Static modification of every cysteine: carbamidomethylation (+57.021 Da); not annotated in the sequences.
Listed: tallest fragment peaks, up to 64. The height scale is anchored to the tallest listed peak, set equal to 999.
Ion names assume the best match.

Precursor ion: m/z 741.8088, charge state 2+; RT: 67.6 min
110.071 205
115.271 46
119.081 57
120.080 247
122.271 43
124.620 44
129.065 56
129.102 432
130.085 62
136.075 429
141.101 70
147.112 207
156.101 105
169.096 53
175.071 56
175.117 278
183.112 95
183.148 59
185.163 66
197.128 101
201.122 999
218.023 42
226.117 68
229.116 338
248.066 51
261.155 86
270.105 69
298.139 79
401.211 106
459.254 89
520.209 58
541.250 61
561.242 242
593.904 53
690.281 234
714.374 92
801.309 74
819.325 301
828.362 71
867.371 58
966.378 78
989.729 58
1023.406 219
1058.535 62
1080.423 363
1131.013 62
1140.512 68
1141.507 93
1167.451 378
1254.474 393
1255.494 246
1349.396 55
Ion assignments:
- 175.117: y1+
- 401.211: y3+
- 561.242: y4+
- 690.281: y5+
- 819.325: y6+
- 966.378: y7+
- 1023.406: y8+
- 1080.423: y9+
- 1167.451: y10+
- 1254.474: y11+
- 229.116: b2+
- 801.309: y6-H2O+
- 298.139: b3-H2O+
- 201.122: a2+
- 175.071: int(SS)
- 120.080: immonium F
Candidate: DISSGGFEECPER
Confidence: firm, 99%
PTMs: only the fixed ones
Monoisotopic mass: 1481.6093 Da
Share of listed intensity explained: 55%
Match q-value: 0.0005
Protein: Histone deacetylase 5,Histone deacetylase 4,Histone deacetylase 6,Histone deacetylase 7,Histone deacetylase clr3,Polyamine deacetylase HDAC10 (MEDL_14789, A0A8S3R542)
Residues: 454-466

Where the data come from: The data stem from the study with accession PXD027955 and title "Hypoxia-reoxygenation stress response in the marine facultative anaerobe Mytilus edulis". Organism of origin: Mytilus edulis. The sample: material: digestive gland mitochondria; extract: phosphoprotein enrichment; treatment: normoxic control. Proteins were digested with trypsin. The mass spectrometer was Q Exactive.